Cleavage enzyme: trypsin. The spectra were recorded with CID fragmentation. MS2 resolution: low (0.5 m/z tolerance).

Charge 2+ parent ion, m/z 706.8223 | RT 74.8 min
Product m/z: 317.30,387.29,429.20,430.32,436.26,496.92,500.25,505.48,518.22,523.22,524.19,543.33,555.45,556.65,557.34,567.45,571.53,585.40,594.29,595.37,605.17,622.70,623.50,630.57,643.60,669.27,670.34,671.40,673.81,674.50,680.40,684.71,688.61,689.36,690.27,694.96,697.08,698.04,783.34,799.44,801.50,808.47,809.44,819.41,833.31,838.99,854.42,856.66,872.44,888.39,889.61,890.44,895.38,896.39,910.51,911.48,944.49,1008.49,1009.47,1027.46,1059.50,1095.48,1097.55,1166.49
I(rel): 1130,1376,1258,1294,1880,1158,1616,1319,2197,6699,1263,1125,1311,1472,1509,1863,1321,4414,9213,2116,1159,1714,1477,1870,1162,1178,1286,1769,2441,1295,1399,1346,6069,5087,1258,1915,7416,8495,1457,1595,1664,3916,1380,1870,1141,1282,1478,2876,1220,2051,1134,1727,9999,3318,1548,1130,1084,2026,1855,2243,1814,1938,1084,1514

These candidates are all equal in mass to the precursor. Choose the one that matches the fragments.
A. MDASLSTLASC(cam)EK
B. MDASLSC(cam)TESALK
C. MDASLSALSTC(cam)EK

A.

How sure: confident
Identified fragments: [(436.26, "y3"), (500.25, "b5-H2O"), (518.22, "b5"), (523.22, "y4"), (524.19, "y4 isotope"), (594.29, "y5"), (595.37, "y5 isotope"), (605.17, "b6"), (698.04, "precursor-H2O++"), (808.47, "y7"), (809.44, "y7 isotope"), (819.41, "b8"), (872.44, "b9-H2O"), (890.44, "b9"), (895.38, "y8"), (896.39, "y8 isotope"), (1008.49, "y9"), (1095.48, "y10"), (1166.49, "y11")]